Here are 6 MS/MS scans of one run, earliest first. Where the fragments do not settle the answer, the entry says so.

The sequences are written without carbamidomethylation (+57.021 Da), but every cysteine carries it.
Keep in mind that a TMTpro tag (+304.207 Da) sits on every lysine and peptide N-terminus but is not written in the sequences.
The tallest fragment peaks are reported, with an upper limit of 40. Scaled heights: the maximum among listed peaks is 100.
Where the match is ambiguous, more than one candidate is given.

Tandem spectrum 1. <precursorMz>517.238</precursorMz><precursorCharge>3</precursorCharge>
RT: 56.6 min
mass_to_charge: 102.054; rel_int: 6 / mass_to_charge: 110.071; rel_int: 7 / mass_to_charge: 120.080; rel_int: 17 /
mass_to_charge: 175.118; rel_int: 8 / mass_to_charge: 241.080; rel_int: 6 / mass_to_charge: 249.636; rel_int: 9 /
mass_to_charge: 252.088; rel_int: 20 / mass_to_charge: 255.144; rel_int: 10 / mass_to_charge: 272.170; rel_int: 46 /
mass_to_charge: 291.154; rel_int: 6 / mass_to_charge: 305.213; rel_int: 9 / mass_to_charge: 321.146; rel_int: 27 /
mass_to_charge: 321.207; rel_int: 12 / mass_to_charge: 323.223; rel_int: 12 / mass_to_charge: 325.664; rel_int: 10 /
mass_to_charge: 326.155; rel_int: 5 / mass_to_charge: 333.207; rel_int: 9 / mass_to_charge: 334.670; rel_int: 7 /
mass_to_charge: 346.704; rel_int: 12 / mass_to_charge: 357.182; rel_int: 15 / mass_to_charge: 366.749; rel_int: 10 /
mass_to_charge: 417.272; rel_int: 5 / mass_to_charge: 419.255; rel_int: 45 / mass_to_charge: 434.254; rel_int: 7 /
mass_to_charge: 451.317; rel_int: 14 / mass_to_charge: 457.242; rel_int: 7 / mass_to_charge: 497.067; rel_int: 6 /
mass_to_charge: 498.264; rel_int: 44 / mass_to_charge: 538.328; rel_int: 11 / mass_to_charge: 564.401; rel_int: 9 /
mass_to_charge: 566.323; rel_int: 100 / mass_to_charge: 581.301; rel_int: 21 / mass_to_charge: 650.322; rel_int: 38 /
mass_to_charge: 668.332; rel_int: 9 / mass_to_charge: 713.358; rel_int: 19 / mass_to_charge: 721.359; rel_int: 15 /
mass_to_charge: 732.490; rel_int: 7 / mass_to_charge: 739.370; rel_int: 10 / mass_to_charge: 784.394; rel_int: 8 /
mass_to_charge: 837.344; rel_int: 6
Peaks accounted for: 175.118: y1 +R, 272.170: y2 +P, 498.264: y4 +PE, 249.636: y4++, 837.344: y7 +AST[Phospho], 419.255: b1 +N, 566.323: b2 +F, 713.358: b3 +M[Oxidation], 784.394: b4 +A, 255.144: y2-NH3, 581.301: y5-H3PO4, 291.154: y5-H3PO4++, 668.332: y6-H3PO4, 334.670: y6-H3PO4++, 739.370: y7-H3PO4, 538.328: a2, 102.054: E immonium, 120.080: F immonium, 305.213: whole tag
Possible identities:
1) NFM[Oxidation]AST[Phospho]PEPR, near certain
PTMs: oxidation on M3 and phosphorylation on T6
Theoretical neutral mass: 1548.6968 Da

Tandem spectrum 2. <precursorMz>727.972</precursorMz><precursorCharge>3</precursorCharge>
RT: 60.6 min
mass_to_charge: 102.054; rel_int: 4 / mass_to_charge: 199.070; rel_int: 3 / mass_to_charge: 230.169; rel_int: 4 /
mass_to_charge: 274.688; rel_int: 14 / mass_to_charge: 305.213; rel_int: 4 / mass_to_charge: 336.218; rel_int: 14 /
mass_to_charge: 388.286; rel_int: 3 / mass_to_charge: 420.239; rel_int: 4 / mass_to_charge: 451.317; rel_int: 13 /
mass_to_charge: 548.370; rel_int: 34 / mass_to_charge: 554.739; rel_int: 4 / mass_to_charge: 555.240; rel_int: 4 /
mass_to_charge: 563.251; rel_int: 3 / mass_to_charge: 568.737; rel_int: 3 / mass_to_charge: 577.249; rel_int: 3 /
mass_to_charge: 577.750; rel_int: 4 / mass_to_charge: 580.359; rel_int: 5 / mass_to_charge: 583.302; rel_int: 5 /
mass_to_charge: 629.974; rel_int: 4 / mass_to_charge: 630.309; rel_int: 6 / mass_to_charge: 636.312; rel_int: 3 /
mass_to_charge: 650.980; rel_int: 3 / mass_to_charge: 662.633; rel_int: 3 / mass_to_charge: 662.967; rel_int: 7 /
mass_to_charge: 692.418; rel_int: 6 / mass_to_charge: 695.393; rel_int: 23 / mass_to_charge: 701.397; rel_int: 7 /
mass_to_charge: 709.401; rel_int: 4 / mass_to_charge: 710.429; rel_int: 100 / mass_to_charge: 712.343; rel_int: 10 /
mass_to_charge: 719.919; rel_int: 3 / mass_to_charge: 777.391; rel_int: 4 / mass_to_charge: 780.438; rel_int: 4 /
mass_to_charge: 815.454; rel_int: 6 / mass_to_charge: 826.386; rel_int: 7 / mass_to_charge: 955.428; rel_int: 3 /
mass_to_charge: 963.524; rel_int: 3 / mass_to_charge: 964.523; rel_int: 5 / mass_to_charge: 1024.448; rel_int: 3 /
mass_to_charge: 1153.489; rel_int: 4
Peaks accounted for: 451.317: y1 +K, 548.370: y2 +P, 274.688: y2++, 420.239: b1 +D, 583.302: b2 +Y, 712.343: b3 +E, 826.386: b4 +N, 955.428: b5 +E, 1024.448: b6-H3PO4, 1153.489: b7-H3PO4, 102.054: E immonium, 305.213: whole tag
Possible identities:
1) DYENES[Phospho]ESS[Phospho]EPK, toss-up
2) DYENES[Phospho]ES[Phospho]SEPK, toss-up
3) DYENESES[Phospho]S[Phospho]EPK, long shot
Positional isomers that this scan does not fully resolve.

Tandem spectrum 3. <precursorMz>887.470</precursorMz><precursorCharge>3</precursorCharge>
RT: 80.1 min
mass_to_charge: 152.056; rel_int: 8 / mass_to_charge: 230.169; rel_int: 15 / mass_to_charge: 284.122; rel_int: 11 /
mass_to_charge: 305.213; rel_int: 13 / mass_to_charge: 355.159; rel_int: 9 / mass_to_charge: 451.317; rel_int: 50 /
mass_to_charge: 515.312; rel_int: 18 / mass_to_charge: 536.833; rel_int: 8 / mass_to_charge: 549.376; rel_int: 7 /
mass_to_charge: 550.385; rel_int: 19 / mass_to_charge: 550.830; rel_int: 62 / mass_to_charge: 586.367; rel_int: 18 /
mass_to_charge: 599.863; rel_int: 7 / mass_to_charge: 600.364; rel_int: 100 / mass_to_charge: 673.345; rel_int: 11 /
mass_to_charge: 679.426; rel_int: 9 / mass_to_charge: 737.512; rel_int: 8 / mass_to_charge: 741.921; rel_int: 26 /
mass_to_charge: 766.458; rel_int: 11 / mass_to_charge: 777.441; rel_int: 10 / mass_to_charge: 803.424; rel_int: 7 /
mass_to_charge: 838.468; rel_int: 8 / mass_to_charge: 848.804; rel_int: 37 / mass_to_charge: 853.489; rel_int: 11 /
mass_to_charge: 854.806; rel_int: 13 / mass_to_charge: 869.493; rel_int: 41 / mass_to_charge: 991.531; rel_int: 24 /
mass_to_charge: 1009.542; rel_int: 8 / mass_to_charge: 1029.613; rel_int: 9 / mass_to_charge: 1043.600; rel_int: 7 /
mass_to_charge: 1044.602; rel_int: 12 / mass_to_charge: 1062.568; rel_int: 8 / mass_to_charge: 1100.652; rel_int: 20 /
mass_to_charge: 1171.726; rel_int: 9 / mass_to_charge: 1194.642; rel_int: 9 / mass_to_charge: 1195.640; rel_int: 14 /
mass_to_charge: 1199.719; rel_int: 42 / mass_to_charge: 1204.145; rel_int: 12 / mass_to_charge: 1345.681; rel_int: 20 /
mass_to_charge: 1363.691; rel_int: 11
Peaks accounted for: 451.317: y1 +K, 550.385: y2 +V, 679.426: y3 +E, 766.458: y4 +S, 853.489: y5 +S, 737.512: b1 +K, 1029.613: b3 +YE, 515.312: b3++, 1100.652: b4 +A, 550.830: b4++, 1199.719: b5 +V, 600.364: b5++, 741.921: b8++ +PAD, 777.441: b9++ +A, 1009.542: y7-H3PO4, 1363.691: y11-H3PO4, 1171.726: a5, 854.806: p-H3PO4+++, 284.122: int(PAD), 355.159: int(PADA), 305.213: whole tag
Possible identities:
1) KYEAVPADASS[Phospho]SSEVK, toss-up
2) KYEAVPADAS[Phospho]SSSEVK, toss-up
Positional isomers that this scan does not fully resolve.

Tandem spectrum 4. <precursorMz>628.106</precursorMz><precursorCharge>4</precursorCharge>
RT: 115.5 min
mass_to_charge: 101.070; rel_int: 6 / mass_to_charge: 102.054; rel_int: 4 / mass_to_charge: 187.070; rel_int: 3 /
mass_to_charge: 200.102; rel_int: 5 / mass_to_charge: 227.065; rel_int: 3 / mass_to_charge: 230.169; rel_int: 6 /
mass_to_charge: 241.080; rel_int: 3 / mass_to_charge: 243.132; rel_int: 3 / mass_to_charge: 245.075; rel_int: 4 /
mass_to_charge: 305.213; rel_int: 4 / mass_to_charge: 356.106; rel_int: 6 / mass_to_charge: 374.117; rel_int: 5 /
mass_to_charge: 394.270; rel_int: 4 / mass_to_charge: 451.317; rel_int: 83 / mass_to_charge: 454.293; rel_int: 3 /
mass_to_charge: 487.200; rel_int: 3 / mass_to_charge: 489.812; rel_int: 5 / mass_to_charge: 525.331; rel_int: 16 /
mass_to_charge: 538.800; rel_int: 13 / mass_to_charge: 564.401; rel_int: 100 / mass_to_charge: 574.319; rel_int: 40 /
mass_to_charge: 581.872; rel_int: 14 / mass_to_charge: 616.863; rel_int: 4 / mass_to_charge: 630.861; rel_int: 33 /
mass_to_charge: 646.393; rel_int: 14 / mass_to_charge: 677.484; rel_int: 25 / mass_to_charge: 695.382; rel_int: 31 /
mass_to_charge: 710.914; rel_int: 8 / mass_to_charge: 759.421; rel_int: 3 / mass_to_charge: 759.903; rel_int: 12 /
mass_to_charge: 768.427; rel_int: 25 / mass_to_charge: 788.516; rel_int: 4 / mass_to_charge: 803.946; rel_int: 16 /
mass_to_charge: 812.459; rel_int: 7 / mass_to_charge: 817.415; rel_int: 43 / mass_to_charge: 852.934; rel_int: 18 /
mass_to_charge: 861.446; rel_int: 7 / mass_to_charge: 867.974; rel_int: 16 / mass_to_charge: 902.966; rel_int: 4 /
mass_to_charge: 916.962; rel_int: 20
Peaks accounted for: 451.317: y1 +K, 564.401: y2 +L, 677.484: y3 +I, 538.800: b4++, 574.319: b5++ +A, 630.861: b6++ +L, 695.382: b7++ +E, 759.903: b8++ +E, 817.415: b9++ +D, 852.934: b10++ +A, 916.962: b11++ +Q, 788.516: y4-NH3, 454.293: b3-H3PO4++, 489.812: b4-H3PO4++, 525.331: b5-H3PO4++, 581.872: b6-H3PO4++, 646.393: b7-H3PO4++, 710.914: b8-H3PO4++, 768.427: b9-H3PO4++, 803.946: b10-H3PO4++, 867.974: b11-H3PO4++, 187.070: int(DA), 200.102: int(AQ), 227.065: int(ED-H2O), 243.132: int(LE), 245.075: int(ED), 356.106: int(EED-H2O), 374.117: int(EED), 487.200: int(LEED), 101.070: Q immonium, 102.054: E immonium, 305.213: whole tag
Possible identities:
1) KS[Phospho]TAALEEDAQILK, likely
2) KST[Phospho]AALEEDAQILK, long shot
Positional isomers that this scan does not fully resolve.

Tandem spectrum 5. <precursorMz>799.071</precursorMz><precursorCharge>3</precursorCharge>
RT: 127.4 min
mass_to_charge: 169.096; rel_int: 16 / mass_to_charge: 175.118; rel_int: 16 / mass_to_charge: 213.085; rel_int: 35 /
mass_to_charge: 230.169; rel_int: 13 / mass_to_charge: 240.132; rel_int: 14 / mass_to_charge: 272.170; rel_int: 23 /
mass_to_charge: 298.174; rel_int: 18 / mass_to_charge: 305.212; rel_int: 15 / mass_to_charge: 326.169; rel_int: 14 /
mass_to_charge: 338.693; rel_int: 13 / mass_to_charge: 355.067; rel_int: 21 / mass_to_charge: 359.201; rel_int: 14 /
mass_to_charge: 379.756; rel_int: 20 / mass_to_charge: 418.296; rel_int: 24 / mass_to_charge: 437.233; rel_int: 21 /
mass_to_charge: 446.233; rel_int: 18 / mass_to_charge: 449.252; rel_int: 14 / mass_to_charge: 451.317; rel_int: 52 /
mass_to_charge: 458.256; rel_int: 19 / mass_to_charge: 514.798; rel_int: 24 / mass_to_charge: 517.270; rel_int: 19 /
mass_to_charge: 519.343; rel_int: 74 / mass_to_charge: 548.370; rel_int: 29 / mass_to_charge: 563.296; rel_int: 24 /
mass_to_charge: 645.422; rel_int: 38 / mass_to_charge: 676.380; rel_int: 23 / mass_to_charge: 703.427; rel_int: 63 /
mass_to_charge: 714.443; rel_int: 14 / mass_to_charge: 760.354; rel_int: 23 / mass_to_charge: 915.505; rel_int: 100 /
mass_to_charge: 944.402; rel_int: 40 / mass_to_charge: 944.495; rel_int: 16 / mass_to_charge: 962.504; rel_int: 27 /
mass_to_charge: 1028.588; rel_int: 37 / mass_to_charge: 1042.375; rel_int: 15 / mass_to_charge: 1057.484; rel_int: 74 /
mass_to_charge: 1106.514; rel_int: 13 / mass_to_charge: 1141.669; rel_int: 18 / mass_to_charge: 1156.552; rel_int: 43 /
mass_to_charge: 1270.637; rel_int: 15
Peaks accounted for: 175.118: y1 +R, 272.170: y2 +P, 359.201: y3 +S, 446.233: y4 +S, 517.270: y5 +A, 760.354: y7 +NE, 1042.375: y9 +S[Phospho]D, 418.296: b1 +L, 519.343: b2 +T, 703.427: b4 +PS, 915.505: b6 +PD, 1028.588: b7 +I, 1141.669: b8 +I, 944.402: y9-H3PO4, 1057.484: y10-H3PO4, 1156.552: y11-H3PO4, 213.085: int(PD), 326.169: int(PDI), 305.212: whole tag
Possible identities:
1) LTPSPDIIVLS[Phospho]DNEASSPR, near certain
PTMs: phosphorylation on S11
Theoretical neutral mass: 2394.2004 Da
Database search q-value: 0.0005

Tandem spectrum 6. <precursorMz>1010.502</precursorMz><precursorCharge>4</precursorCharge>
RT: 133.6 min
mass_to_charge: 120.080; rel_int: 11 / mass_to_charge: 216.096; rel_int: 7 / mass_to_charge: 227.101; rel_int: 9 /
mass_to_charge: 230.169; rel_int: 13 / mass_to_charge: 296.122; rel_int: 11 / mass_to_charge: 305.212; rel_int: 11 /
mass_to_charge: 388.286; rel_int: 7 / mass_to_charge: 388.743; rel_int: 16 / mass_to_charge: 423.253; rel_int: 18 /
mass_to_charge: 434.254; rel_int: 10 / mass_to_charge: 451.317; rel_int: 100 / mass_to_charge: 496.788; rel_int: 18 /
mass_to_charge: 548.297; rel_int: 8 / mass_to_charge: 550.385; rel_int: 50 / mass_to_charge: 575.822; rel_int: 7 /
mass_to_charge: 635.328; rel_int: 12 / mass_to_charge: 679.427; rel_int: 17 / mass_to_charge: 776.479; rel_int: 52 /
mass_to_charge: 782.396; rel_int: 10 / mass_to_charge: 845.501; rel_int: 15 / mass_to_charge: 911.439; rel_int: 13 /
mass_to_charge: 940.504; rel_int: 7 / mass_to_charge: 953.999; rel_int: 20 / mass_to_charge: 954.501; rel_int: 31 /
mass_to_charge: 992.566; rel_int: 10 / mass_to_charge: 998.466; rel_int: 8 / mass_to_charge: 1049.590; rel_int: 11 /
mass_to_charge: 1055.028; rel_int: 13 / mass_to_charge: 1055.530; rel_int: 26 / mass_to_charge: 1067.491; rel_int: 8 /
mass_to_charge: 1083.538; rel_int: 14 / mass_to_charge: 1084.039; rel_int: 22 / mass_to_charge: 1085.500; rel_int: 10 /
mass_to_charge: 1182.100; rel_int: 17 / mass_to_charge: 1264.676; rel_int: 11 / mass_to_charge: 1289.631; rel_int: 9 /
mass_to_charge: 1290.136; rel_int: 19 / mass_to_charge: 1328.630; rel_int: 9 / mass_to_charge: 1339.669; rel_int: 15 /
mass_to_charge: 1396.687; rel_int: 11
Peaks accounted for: 451.317: y1 +K, 550.385: y2 +V, 679.427: y3 +E, 776.479: y4 +P, 388.743: y4++, 434.254: b1 +E, 548.297: b2 +N, 635.328: b3 +S, 782.396: b4 +F, 911.439: b5 +E, 998.466: b6 +S, 1085.500: b7 +S, 953.999: b11++, 845.501: y5-H3PO4, 423.253: y5-H3PO4++, 992.566: y6-H3PO4, 496.788: y6-H3PO4++, 1049.590: y7-H3PO4, 575.822: y8-H3PO4++, 1264.676: y9-H3PO4, 1067.491: b7-H2O, 216.096: int(NT), 227.101: int(PE), 120.080: F immonium, 305.212: whole tag, 954.501: b11++ isotope
Possible identities:
1) ENSFESSLEFKNSGPVSEVNTGFS[Phospho]PEVK via the M+1 peak, very likely
PTMs: phosphorylation on S24
Theoretical neutral mass: 4037.0129 Da

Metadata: Sample details: fraction: 1. Peptides were generated by digestion with trypsin. MS/MS fragmentation: HCD.